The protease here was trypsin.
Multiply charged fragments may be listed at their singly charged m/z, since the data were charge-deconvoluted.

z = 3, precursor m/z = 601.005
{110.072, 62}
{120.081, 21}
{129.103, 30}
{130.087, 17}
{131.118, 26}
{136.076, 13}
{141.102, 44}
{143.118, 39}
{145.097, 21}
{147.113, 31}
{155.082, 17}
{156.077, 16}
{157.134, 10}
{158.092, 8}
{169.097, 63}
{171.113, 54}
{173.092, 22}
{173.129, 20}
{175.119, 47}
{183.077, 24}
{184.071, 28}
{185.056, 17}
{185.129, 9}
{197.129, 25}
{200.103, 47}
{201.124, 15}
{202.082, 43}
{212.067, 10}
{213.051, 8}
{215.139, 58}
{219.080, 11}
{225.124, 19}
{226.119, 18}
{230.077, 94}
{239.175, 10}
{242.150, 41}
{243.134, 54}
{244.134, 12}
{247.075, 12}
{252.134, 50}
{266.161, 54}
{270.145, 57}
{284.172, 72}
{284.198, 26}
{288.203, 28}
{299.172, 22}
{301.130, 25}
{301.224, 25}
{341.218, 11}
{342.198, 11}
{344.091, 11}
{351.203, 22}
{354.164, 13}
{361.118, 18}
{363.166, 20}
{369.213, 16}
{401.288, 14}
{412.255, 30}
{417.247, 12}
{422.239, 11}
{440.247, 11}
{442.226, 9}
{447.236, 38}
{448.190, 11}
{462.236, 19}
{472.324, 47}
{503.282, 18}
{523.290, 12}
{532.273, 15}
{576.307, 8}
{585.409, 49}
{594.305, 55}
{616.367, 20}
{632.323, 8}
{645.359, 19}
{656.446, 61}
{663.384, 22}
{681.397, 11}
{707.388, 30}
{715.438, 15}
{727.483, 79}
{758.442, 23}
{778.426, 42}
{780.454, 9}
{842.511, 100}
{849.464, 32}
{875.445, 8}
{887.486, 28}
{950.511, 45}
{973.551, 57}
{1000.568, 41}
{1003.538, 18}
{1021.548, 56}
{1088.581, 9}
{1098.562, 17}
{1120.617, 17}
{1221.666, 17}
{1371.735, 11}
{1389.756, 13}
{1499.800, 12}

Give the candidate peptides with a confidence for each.
LGLQPATVATAAIFYHK (very strong)

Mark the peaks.
147.11 (y1), 284.17 (y2), 447.24 (y3), 594.31 (y4), 707.39 (y5), 778.43 (y6), 849.46 (y7), 950.51 (y8), 1021.55 (y9), 1120.62 (y10), 1221.67 (y11), 1389.76 (y13), 171.11 (b2), 284.20 (b3), 412.26 (b4), 681.40 (b7), 129.10 (y1-H2O), 130.09 (y1-NH3), 266.16 (y2-H2O), 1003.54 (y9-H2O), 1371.74 (y13-H2O), 663.38 (b7-H2O), 143.12 (a2), 252.13 (int. PAT-H2O), 270.15 (int. PAT), 299.17 (int. GLQ), 369.21 (int. PATV), 110.07 (Imm-H), 120.08 (Imm-F), 136.08 (Imm-Y)

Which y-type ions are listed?
y1, y2, y3, y4, y5, y6, y7, y8, y9, y10, y11 and y13.

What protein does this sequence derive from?
Cyclin-Q (LOC118266317, A0A9R0EI75, Spodoptera frugiperda), residues 42 to 58 (not unique: other genes encoding it, 2).

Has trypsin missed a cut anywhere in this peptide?
The peptide contains none.